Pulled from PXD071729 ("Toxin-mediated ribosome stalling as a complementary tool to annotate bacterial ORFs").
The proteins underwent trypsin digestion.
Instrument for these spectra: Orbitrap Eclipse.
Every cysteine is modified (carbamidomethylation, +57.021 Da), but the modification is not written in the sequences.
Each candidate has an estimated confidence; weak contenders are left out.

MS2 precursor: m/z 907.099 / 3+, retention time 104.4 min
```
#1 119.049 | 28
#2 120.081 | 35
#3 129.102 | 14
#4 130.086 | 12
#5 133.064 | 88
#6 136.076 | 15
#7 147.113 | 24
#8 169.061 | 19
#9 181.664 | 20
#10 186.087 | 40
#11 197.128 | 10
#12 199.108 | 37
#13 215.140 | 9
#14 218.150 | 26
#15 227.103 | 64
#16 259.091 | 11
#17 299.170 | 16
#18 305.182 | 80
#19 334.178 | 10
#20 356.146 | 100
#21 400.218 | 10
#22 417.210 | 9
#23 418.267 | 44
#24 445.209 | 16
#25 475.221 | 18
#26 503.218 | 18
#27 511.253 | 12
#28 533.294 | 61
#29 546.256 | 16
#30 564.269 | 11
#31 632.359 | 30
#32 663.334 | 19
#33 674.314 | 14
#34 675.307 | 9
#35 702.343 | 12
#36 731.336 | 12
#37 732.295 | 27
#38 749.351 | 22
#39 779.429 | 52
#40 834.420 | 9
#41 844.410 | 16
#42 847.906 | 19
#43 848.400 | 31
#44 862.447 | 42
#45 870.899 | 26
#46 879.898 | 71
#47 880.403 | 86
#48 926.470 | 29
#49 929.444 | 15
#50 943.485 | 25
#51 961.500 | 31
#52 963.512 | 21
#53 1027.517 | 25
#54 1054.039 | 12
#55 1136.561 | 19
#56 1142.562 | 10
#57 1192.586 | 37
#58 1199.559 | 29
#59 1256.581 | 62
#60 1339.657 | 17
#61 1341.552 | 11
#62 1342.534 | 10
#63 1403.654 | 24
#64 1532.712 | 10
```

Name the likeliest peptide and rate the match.
1. GQLTEYGLVPEEFGGDTM(+15.99)FVDISAK, probability 0.99

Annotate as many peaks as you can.
120.081: immonium F, 129.102: y1-H2O, 130.086: y1-NH3, 136.076: immonium Y, 147.113: y1, 169.061: b2-NH3, 186.087: b2, 197.128: internal VP, 199.108: internal PE-CO, 215.140: internal LT, 218.150: y2, 227.103: internal PE, 259.091: internal EE, 299.170: b3, 305.182: y3, 334.178: internal YGL, 356.146: internal PEE, 400.218: b4, 418.267: y4, 503.218: internal PEEF, 511.253: b5-H2O, 533.294: y5, 632.359: y6, 674.314: b6-H2O, 675.307: b6-NH3, 702.343: y13²⁺, 731.336: b7-H2O, 749.351: b7, 779.429: y7, 844.410: b8-H2O, 847.906: y16-CH4SO²⁺, 848.400: y16-CH4SO²⁺ 13C, 862.447: b8, 870.899: y16-H2O²⁺, 879.898: y16²⁺, 880.403: y16²⁺ 13C, 926.470: y8, 929.444: y17²⁺, 943.485: b9-H2O, 961.500: b9, 963.512: y9-CH4SO, 1027.517: y9, 1142.562: y10, 1192.586: y12-CH4SO, 1199.559: y11, 1256.581: y12, 1339.657: y13-CH4SO, 1403.654: y13, 1532.712: y14

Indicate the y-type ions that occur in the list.
y1, y2, y3, y4, y5, y6, y7, y8, y9, y10, y11, y12, y13, y14, y16 and y17.